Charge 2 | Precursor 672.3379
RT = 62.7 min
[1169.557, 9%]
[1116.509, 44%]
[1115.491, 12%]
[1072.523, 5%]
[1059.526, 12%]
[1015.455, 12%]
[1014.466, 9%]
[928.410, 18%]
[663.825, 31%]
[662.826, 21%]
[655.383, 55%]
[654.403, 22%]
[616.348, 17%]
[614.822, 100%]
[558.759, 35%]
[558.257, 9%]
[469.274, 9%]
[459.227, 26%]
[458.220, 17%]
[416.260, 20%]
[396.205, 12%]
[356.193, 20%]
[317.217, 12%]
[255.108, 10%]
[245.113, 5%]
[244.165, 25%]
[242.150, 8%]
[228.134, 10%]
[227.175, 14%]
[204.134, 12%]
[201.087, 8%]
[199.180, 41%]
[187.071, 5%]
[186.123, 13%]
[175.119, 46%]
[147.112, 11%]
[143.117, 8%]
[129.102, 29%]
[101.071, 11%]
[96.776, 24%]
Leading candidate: DRQQAEAELQR
Probability: 0.99
Mods: none
Chemical formula: C53H90N20O21
Theoretical neutral mass: 1342.6589 Da
Share of listed intensity explained: 33%
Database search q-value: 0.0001
Measured neutral mass: 1342.661 Da
Stretches of unproven order: Q3-E6, A7-E8, L9-Q10
Annotated peaks: y1 at 175.119; y3 at 416.260; y5 at 616.348; y9 at 1072.523; y10^2+ at 614.822; b8 at 928.410; b10 at 1169.557; b2-NH3 at 255.108; precursor-NH3^2+ at 663.825; immonium Q at 101.071

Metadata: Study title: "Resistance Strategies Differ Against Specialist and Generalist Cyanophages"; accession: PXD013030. Recorded for this sample: organism: Synechococcus; treatment: cyanophage infection. The peptides come from proteins digested with trypsin. The measurements used Q Exactive as the mass spectrometer and HCD for fragmentation.